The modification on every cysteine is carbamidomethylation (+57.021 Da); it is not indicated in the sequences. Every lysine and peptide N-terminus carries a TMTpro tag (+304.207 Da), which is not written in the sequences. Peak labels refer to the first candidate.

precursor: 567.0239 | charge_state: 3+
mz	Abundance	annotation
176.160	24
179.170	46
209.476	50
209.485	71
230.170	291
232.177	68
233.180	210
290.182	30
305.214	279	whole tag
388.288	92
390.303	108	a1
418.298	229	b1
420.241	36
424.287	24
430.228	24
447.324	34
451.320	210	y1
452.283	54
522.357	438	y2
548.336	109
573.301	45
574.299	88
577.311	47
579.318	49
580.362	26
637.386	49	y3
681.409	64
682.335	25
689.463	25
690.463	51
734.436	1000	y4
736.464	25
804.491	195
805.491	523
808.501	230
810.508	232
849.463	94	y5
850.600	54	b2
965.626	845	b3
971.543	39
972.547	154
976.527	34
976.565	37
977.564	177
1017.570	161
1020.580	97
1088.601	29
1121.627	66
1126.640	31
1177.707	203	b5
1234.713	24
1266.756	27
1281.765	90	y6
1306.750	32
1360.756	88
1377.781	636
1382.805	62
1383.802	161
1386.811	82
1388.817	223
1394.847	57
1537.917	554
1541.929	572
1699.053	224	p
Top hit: IKDPDAK
Posterior probability: 99%
PTMs: only the fixed ones | Formula: C58[13C]21H134N12[15N]6O21 | Mass error: +0.1 ppm | Explained intensity: 38% | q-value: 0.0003 | Species: Python bivittatus | Neutral mass: 1698.050 Da

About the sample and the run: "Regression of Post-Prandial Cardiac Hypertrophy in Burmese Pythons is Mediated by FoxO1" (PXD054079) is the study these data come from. The sample is from Python bivittatus. Sample details: material: heart ventricle tissue; mixed: pooled feeding timepoints (TMT multiplex). Proteins were subjected to digestion with trypsin. Spectrometer: Q Exactive HF-X. Charge deconvolution was applied to those fragments whose charge was readable.